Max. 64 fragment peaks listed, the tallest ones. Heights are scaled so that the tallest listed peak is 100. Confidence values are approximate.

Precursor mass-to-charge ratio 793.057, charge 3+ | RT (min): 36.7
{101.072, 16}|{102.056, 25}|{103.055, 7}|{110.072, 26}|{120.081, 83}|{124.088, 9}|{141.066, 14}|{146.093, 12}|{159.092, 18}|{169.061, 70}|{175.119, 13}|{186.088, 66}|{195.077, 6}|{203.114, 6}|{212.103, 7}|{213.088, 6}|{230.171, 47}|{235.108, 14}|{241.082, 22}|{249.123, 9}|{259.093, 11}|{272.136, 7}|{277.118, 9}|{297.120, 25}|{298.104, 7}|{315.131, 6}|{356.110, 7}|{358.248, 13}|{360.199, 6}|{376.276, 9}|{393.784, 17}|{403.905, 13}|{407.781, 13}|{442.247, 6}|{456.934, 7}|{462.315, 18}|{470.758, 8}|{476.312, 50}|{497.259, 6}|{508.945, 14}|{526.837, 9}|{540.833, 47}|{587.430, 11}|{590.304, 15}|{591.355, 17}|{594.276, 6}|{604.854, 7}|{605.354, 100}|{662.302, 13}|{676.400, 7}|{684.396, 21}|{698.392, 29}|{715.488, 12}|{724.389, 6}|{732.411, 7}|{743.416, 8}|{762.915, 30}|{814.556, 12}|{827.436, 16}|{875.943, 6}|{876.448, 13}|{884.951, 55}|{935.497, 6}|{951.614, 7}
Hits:
* [TMT6plex]-K[TMT6plex]QVHEEWEEDFEEGQ [probable, 90%]
Modified residues: a TMT 6/10/11-plex tag on the N-terminus and a TMT 6/10/11-plex tag on K1; Molecular formula: C99[13C]8H155N23[15N]2O36; Matched intensity: 62%; Backbone bonds with an ion: 10 of 14; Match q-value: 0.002; Source protein: Titin (Ttn, A2ASS6); Species: Mus musculus; Observed mass: 2376.149 Da; Cleavage: one end was not made by the enzyme; Residues whose order the peaks leave open: F11-Q15
Matched peaks: 101.072 immonium Q, 102.056 immonium E, 110.072 immonium H, 120.081 immonium F, 159.092 immonium W, 186.088 y2-H2O, 230.171 intact tag, 241.082 internal-EE-H2O, 249.123 internal-FE-CO, 259.093 internal-EE, 277.118 internal-FE, 315.131 y3-H2O, 358.248 b2²⁺, 407.781 b3²⁺, 476.312 b4²⁺, 540.833 b5²⁺, 587.430 b1, 605.354 b6²⁺, 698.392 b7²⁺, 715.488 b2, 762.915 b8²⁺, 814.556 b3, 827.436 b9²⁺, 875.943 b10-H2O²⁺, 884.951 b10²⁺, 951.614 b4

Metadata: This sample is of Mus musculus origin. Experimental condition: strain: C57BL/6 background; material: tibialis anterior muscle; health: mixed: healthy and Duchenne muscular dystrophy models; multiplexed genotypes: wild type, mdx, mdx52 (3 mice each); fraction: IEF fraction 43. Proteins were digested with trypsin. Tandem mass spectra were obtained on Q Exactive by means of HCD fragmentation.